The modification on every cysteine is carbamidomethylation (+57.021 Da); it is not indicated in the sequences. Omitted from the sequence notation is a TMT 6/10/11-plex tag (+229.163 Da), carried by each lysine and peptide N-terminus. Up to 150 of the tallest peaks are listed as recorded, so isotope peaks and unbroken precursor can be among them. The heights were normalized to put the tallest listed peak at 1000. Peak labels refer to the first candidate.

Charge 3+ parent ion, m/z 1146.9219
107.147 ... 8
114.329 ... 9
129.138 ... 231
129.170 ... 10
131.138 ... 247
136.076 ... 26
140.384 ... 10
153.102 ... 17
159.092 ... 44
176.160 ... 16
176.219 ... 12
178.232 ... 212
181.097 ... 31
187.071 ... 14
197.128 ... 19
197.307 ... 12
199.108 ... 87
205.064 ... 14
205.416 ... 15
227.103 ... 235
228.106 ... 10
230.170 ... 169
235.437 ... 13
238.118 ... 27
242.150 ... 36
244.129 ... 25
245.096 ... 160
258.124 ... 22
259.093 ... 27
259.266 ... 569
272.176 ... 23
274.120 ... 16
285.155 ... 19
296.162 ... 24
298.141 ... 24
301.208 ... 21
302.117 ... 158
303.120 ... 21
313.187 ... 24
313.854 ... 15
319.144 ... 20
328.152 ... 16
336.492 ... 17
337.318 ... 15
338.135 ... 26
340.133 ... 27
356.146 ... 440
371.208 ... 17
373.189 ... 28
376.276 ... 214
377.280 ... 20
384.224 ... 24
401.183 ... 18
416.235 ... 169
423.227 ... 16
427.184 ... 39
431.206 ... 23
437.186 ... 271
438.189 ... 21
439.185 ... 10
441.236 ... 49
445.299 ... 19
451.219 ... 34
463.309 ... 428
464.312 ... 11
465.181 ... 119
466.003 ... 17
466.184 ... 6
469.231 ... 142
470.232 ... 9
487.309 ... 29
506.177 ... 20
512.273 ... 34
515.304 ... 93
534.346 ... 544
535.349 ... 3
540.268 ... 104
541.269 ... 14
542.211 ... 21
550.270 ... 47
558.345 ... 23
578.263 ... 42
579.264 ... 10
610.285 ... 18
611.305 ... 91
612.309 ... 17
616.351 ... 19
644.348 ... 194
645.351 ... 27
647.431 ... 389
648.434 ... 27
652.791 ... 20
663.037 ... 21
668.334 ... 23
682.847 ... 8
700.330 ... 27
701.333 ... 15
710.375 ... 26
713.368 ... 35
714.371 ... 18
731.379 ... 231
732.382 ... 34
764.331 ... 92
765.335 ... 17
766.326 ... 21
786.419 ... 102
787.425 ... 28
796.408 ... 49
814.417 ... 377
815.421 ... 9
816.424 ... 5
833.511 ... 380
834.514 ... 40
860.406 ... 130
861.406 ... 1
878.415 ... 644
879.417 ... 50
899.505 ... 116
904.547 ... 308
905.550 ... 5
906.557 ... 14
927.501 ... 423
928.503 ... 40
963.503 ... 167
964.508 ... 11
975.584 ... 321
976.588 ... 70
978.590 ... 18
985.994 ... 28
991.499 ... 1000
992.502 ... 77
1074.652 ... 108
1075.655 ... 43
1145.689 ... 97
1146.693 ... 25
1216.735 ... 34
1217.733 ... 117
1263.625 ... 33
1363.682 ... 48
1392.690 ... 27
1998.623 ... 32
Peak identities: y1 +K 376.276, y2 +S 463.309, y3 +A 534.346, y4 +L 647.431, y5 +W 833.511, y6 +A 904.547, y7 +A 975.584, y8 +V 1074.652, y10 +AA 1216.735, b1 +A 301.208, b2 +D 416.235, b3 +V 515.304, b4 +E 644.348, b5 +S 731.379, b6 +M[+15.9949] 878.415, b7 +I 991.499, y2-H2O 445.299, y16-NH3++ 927.501, b5-H2O 713.368, b6-CH4SO 814.417, b6-H2O 860.406, a3 487.309, a4 616.351, a7 963.503, int GE 187.071, int EP-CO 199.108, int M[+15.9949]G 205.064, int EP 227.103, int AAV 242.150, int PM[+15.9949] 245.096, int AW 258.124, int EE 259.093, int PM[+15.9949]G 302.117, int AAVA 313.187, int EPE-H2O 338.135, int EPE 356.146, int AWL 371.208, int PM[+15.9949]GY 465.181, int PEEI 469.231, int PEEIA 540.268, int PM[+15.9949]GYI 578.263, int PEEIAA 611.305, Y immonium 136.076, W immonium 159.092, whole tag 230.170, reporter ion 129.138, reporter ion 131.138, int EP isotope 228.106, int PM[+15.9949]G isotope 303.120, y1 isotope 377.280, y2 isotope 464.312, int PM[+15.9949]GY isotope 466.184, int PEEI isotope 470.232, y3 isotope 535.349, int PEEIA isotope 541.269, int PM[+15.9949]GYI isotope 579.264, int PEEIAA isotope 612.309, b4 isotope 645.351, y4 isotope 648.434, b5-H2O isotope 714.371, b5 isotope 732.382, b6-CH4SO isotope 815.421, b6-CH4SO 2nd isotope 816.424, y5 isotope 834.514, b6-H2O isotope 861.406, b6 isotope 879.417, y6 isotope 905.550, a7 isotope 964.508, y7 isotope 976.588, b7 isotope 992.502, y8 isotope 1075.655
Peptide call: ADVESM[+15.9949]IPM[+15.9949]GYIGEPEEIAAVAAWLASK
Match confidence: confident, 99%
Modifications: oxidation on M6 and oxidation on M9 | Monoisotopic mass: 3437.7504 Da | Explained intensity: 76% | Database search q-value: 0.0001

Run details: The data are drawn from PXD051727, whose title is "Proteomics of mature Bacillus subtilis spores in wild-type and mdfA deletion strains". The sample analysed here came from Bacillus subtilis PY79. Sample details: strain: PY79; material: mature spores; extract: high pH reversed-phase peptide fraction; fraction: 5. Protease used: trypsin. Spectra from Orbitrap Fusion.